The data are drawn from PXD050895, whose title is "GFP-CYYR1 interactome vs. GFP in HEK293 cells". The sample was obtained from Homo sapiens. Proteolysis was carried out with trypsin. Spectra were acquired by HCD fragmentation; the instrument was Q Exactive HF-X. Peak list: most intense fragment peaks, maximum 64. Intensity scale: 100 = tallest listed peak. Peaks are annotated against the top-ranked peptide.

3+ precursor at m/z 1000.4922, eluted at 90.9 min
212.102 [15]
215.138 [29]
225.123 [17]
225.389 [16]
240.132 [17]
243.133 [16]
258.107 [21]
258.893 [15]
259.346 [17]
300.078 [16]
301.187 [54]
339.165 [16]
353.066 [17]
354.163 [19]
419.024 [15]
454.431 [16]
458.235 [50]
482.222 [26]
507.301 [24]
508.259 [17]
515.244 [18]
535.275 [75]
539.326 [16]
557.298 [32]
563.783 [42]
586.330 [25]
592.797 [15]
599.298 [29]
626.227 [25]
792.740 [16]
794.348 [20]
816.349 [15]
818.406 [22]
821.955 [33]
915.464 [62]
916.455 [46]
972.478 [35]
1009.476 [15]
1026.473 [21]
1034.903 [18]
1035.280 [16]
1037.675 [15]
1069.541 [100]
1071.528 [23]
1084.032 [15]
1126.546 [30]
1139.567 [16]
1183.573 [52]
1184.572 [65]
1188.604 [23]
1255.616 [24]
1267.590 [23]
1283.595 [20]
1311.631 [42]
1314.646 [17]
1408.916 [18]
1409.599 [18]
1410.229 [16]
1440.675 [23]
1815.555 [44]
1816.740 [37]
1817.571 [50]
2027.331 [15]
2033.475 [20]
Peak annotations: int NP 212.102, a2 215.138, b2-H2O 225.123, b2 243.133, int EQ 258.107, y3 301.187, b3-H2O 354.163, y10²⁺ 458.235, b4-H2O 482.222, y12²⁺ 535.275, y6 557.298, y13²⁺ 563.783, b5 599.298, b7 816.349, y9 818.406, y10 915.464, y11 972.478, b9-NH3 1009.476, b9 1026.473, y12 1069.541, y24-NH3²⁺ 1084.032, y13 1126.546, b10 1139.567, y14 1183.573, y14 M+1 1184.572, a12 1255.616, b12 1283.595, y16 1311.631, y28²⁺ 1314.646, y17 1440.675
Leading candidate: ELEQVCNPIISGLYQ(deam)GAGGPGPGGFGAQGPK
Certainty: medium, 70%
Other candidates: ELEQVCNPIISGLYQGAGGPGPGGFGAQGPK picked at isotope +1 (very low, 25%)
Species: Homo sapiens; Measured neutral mass: 2998.455 Da